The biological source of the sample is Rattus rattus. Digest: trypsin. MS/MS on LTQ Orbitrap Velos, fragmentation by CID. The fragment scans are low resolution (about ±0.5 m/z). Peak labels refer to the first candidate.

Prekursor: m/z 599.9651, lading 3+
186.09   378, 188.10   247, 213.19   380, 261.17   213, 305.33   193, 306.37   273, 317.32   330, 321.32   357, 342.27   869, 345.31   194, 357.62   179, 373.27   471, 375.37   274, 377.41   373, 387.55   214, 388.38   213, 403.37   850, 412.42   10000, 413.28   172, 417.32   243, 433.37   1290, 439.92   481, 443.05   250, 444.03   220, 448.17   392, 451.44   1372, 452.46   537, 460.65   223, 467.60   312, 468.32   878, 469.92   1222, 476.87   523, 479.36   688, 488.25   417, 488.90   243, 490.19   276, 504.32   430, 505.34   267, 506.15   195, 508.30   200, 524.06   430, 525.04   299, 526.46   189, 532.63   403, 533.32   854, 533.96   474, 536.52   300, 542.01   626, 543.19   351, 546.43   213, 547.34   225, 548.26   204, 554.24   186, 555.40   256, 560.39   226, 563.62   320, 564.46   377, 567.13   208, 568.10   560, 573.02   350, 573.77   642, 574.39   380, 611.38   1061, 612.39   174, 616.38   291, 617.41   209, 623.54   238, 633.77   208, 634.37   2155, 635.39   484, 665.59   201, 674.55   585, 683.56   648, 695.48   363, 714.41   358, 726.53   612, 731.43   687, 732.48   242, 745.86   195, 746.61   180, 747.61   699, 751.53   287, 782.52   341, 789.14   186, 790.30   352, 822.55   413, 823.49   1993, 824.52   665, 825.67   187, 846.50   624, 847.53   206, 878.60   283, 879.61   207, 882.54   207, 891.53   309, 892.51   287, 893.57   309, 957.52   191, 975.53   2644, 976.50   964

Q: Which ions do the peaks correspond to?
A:
412.42  y4^2+
433.37  b1
451.44  y1
452.46  y1 M+1
547.34  b3
611.38  y2
612.39  y2 M+1
616.38  b4-18
634.37  b4
635.39  b4 M+1
726.53  y3
731.43  b5
732.48  b5 M+1
823.49  y4
824.52  y4 M+1
846.50  b6
847.53  b6 M+1
975.53  b7
976.50  b7 M+1

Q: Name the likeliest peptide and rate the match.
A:
1) [iTRAQ8plex]-QGGSPDEPDC[Carbamidomethyl]K[iTRAQ8plex] (prob. 99%)

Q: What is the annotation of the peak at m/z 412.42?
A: The identity of the m/z 412.42 peak is y4^2+: the last 4 residues (PDCK), charge 2+.

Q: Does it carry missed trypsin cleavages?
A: The peptide contains none.